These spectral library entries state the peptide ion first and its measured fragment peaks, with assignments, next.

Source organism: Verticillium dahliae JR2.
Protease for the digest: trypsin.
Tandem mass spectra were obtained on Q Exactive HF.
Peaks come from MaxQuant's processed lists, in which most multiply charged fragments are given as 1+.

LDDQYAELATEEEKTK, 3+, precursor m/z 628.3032
(130.087, 11.34) y1-NH3
(133.061, 12.49)
(136.076, 33.54) immonium Y
(143.118, 11.70)
(147.113, 12.74) y1
(155.082, 3.15) AT-H2O internal
(157.134, 10.11) LA-CO internal
(158.093, 3.04)
(159.092, 4.52)
(169.097, 4.56)
(171.113, 3.20)
(173.093, 3.94) AT internal
(175.119, 20.54)
(183.113, 19.88)
(183.149, 4.31)
(185.129, 9.12) LA internal
(185.166, 3.40)
(191.118, 13.36)
(200.102, 2.92)
(201.089, 16.04) AE internal
(201.124, 29.95) a2
(203.103, 3.15) TE-CO internal
(207.113, 9.58) YA-CO internal
(211.145, 2.96)
(215.139, 8.88)
(219.113, 11.50)
(222.237, 5.33)
(226.082, 2.92)
(226.119, 8.72)
(227.066, 3.18)
(229.119, 30.55) b2
(230.151, 4.62) y2-H2O
(231.060, 9.26) DD internal
(231.098, 3.84) TE internal
(235.108, 12.85) YA internal
(240.135, 11.00) EK-H2O internal
(244.093, 43.56) DQ internal
(247.109, 3.14)
(248.087, 4.37)
(248.161, 21.33) y2
(258.145, 5.35) EK internal
(302.102, 3.16)
(314.169, 7.24) AEL internal
(343.162, 4.67)
(344.144, 4.50) b3
(346.139, 5.37) YAE-H2O internal
(359.120, 22.54) DDQ internal
(361.172, 5.64)
(364.150, 16.33) YAE internal
(376.255, 14.31) y3
(407.156, 10.41) DQY internal
(432.720, 10.26) y7(2+)
(456.258, 3.22)
(472.205, 5.22) b4
(475.178, 6.86)
(478.191, 5.14) DQYA internal
(489.182, 3.63) TEEE internal
(505.297, 15.71) y4
(522.183, 5.38) DDQY internal
(547.849, 4.73)
(569.343, 4.69)
(593.222, 4.85)
(617.273, 8.13)
(634.341, 23.52) y5
(635.268, 3.17) b5
(673.312, 3.66)
(688.296, 3.03) b6-H2O
(718.320, 4.27)
(722.265, 4.25)
(745.372, 2.96) y6-H2O
(751.837, 3.33)
(761.359, 3.14)
(761.869, 4.77) y13-NH3(2+)
(763.383, 21.62) y6
(764.398, 3.63)
(765.421, 4.81)
(771.355, 3.60)
(815.349, 3.88)
(827.887, 4.61)
(828.407, 3.15)
(835.351, 12.13) b7
(864.433, 74.40) y7
(885.416, 10.48) y15(2+)
(917.450, 17.68) y8-H2O
(922.456, 7.76)
(935.470, 100.00) y8
(996.438, 3.03)
(1020.488, 3.26)
(1030.539, 3.28) y9-H2O
(1036.494, 10.10)
(1037.524, 3.26)
(1048.552, 54.52) y9
(1117.542, 8.14)
(1159.571, 2.96)
(1177.596, 37.54) y10
(1248.630, 57.91) y11
(1250.620, 4.05)
(1349.778, 8.20)
(1411.686, 16.67)
(1411.703, 23.94) y12
Confidence: 0.99

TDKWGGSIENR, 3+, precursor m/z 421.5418
(102.055, 9.15) immonium E
(110.072, 23.80)
(120.081, 40.87)
(122.195, 5.80)
(129.066, 6.36)
(129.103, 100.00)
(130.066, 7.75)
(130.087, 43.82)
(143.118, 35.50)
(147.113, 57.37)
(158.093, 12.30) y1-NH3
(159.077, 6.77)
(159.092, 31.88) immonium W
(171.113, 8.33)
(173.128, 8.57)
(175.119, 45.26) y1
(179.092, 8.39)
(181.063, 7.37)
(185.165, 12.90)
(195.086, 5.47)
(197.104, 11.32)
(197.129, 31.37)
(198.087, 12.66)
(202.725, 6.16)
(204.134, 32.03)
(208.072, 9.70)
(215.139, 6.48)
(224.286, 6.74)
(225.099, 89.40)
(226.120, 8.11)
(229.130, 7.07)
(244.131, 8.06)
(246.156, 84.28)
(254.154, 6.35)
(269.157, 7.00)
(289.161, 32.10) y2
(333.192, 11.57)
(354.140, 30.42)
(378.195, 30.13)
(390.212, 12.56)
(392.483, 5.85)
(400.194, 10.30) y3-H2O
(412.709, 6.98)
(418.204, 89.99) y3
(424.266, 8.16)
(426.215, 8.48)
(440.259, 11.63)
(453.213, 6.52)
(473.283, 11.72)
(474.754, 20.90)
(489.281, 24.87)
(507.759, 7.65)
(510.226, 9.25)
(516.259, 6.87)
(525.315, 7.52)
(531.284, 9.16) y4
(537.313, 10.05)
(571.577, 6.01)
(582.322, 7.87)
(588.308, 11.18)
(600.309, 10.96) y5-H2O
(618.325, 57.08) y5
(629.339, 11.42)
(714.346, 6.58) y7-H2O
(732.355, 34.86) y7
(742.422, 13.54)
(782.348, 9.91)
(800.355, 23.67)
(842.417, 65.97)
(848.425, 8.59)
(918.430, 20.65) y8
(919.445, 9.63)
Confidence: 0.99

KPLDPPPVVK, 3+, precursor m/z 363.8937
(82.189, 5.60)
(84.082, 22.49) immonium K-NH3
(86.097, 22.28) immonium L/I
(127.997, 7.14)
(129.103, 25.54) y1-H2O
(130.087, 7.84) y1-NH3
(147.113, 24.19) y1
(149.024, 48.12)
(169.134, 31.13) PV-CO internal
(171.150, 6.59)
(175.119, 22.75)
(197.129, 57.71) PV internal
(226.156, 7.46) b2
(246.182, 57.57) y2
(251.047, 31.88)
(270.949, 12.15)
(296.195, 22.86) PVV internal
(321.229, 7.69) b3-H2O
(326.170, 21.36) PLD internal
(339.238, 36.91) b3
(341.178, 5.88)
(345.253, 6.24) y3
(391.236, 7.76) PPPV internal
(408.262, 9.28)
(411.256, 6.08)
(436.253, 34.08) b4-H2O
(437.245, 9.52) b4-NH3
(442.303, 100.00) y4
(454.266, 89.21) b4
(533.311, 7.60) b5-H2O
(539.358, 26.12) y5
(551.321, 54.15) b5
(580.160, 6.26)
(690.325, 5.57)
(937.872, 6.07)
(993.038, 6.43)
Confidence: 0.99